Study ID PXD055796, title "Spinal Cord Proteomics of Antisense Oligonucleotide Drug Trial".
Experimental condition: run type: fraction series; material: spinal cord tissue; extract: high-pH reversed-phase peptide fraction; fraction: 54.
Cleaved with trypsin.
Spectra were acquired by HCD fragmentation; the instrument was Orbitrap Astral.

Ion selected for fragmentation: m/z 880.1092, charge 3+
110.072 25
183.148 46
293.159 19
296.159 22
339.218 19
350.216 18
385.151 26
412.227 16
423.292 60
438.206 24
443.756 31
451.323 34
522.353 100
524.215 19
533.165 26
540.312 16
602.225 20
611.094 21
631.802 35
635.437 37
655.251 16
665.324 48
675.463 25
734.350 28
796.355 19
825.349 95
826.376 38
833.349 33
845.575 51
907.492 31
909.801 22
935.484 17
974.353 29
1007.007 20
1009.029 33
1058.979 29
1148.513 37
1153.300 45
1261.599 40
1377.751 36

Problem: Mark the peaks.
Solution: 423.29 [y5 2+] | 451.32 [y1] | 522.35 [y2] | 533.17 [internal C[+57.0215]EQD] | 635.44 [y3] | 665.32 [b3] | 825.35 [b4] | 845.58 [y5] | 907.49 [y13 2+] | 1148.51 [b7] | 1261.60 [b8] | 1377.75 [y9]

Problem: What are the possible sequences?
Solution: [+304.2071]-AC[+57.0215]EC[+57.0215]PPELC[+57.0215]EQDPLIAK[+304.2071]
Confidence in the match: 0.99
Competing matches: none in contention

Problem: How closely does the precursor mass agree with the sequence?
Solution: Calc. m/z 880.1105, error -1.5 ppm.

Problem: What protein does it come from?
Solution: 1-phosphatidylinositol 4,5-bisphosphate phosphodiesterase beta-2 (PLCB2, Q00722), residues 1161 to 1177.

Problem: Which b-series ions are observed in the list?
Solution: b3, b4, b7 and b8.

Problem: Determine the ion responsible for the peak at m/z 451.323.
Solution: The peak at m/z 451.323 is the ion y1, which here means the last residue (K), charge 1+.